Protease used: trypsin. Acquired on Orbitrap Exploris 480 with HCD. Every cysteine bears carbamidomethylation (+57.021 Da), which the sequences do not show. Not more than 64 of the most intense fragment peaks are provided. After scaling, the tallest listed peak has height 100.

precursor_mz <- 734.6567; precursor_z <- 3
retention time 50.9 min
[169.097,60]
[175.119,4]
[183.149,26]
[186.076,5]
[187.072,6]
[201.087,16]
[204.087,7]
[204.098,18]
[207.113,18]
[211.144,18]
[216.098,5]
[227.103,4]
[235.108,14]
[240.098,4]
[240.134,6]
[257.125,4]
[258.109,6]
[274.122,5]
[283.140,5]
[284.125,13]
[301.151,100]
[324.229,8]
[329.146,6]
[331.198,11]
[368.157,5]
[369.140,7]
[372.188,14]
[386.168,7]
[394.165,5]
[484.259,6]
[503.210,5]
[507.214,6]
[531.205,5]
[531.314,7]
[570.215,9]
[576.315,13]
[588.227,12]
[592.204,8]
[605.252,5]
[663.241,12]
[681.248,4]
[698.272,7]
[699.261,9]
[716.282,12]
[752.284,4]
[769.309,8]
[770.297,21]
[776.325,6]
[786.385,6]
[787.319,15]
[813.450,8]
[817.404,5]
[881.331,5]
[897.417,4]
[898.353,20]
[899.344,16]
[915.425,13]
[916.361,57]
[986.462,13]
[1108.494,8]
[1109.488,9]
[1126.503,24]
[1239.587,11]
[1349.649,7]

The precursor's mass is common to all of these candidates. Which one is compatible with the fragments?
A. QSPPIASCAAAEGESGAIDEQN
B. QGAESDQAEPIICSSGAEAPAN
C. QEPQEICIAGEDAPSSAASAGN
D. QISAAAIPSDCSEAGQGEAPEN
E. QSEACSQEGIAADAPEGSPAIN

Best fit: B
Matched b and y ions per candidate: 1 for A, 11 for B, 2 for C, 0 for D and 2 for E.

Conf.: high
Fragment annotation: 169.10 -> int(AP); 183.15 -> int(PI-CO); 187.07 -> y2-NH3; 201.09 -> int(AE); 204.10 -> y2; 211.14 -> int(PI); 216.10 -> int(SGA); 227.10 -> int(EP); 240.10 -> b3-NH3; 240.13 -> int(APA); 257.13 -> b3; 258.11 -> int(GAE); 274.12 -> int(IC); 283.14 -> y3-H2O; 284.13 -> y3-NH3; 301.15 -> y3; 324.23 -> int(PII); 329.15 -> int(QAE); 368.16 -> b4-H2O; 369.14 -> b4-NH3; 372.19 -> y4; 386.17 -> b4; 484.26 -> int(PIIC); 570.22 -> b6-H2O; 588.23 -> b6; 698.27 -> b7-H2O; 699.26 -> b7-NH3; 716.28 -> b7; 769.31 -> b8-H2O; 770.30 -> b8-NH3; 787.32 -> b8; 898.35 -> b9-H2O; 899.34 -> b9-NH3; 916.36 -> b9; 1108.49 -> b11-H2O; 1109.49 -> b11-H2O iso1; 1126.50 -> b11; 1239.59 -> b12